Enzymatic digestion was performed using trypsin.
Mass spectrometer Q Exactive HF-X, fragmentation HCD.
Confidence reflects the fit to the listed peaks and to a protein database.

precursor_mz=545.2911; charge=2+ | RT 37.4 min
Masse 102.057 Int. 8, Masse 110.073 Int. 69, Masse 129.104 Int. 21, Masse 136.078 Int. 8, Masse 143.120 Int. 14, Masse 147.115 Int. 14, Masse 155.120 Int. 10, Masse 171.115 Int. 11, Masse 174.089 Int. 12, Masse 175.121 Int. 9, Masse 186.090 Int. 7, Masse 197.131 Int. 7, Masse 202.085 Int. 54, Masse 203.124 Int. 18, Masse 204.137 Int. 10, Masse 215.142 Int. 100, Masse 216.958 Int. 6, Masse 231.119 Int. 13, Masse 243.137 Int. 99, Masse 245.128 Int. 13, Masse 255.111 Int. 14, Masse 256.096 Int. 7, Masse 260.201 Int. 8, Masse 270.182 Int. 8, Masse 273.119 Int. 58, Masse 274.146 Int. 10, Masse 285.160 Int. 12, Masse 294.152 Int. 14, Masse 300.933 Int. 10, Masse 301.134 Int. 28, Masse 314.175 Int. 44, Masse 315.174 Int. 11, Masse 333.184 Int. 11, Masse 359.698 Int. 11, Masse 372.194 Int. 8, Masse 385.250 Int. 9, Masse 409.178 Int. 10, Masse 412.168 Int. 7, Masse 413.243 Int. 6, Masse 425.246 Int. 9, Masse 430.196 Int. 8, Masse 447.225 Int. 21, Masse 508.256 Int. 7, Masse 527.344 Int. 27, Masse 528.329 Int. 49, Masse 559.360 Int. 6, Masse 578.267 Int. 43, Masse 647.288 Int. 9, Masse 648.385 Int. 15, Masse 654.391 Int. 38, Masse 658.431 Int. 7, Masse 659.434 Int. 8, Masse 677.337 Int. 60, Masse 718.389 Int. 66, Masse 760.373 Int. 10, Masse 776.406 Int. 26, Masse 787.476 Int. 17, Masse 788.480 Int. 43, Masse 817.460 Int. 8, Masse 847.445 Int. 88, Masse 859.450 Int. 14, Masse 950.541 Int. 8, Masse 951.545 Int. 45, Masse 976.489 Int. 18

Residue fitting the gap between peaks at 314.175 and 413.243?
They sit 99.068 apart, and that matches valine (V) (residue mass 99.068).

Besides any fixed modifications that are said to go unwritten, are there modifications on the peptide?
No modification to report.

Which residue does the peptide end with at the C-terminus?
The residue is lysine (K).

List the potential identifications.
LEAVVMNEGK
Confidence in the match: 99%

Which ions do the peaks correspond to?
{"102.057": "imm. E", "129.104": "y1-H2O", "147.115": "y1", "204.137": "y2", "215.142": "a2", "243.137": "b2", "270.182": "int AVV", "314.175": "b3", "315.174": "y3-H2O", "333.184": "y3", "385.250": "a4", "413.243": "b4", "430.196": "y4-NH3", "447.225": "y4", "578.267": "y5", "677.337": "y6", "776.406": "y7", "847.445": "y8", "976.489": "y9"}

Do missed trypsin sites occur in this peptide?
No missed cleavages.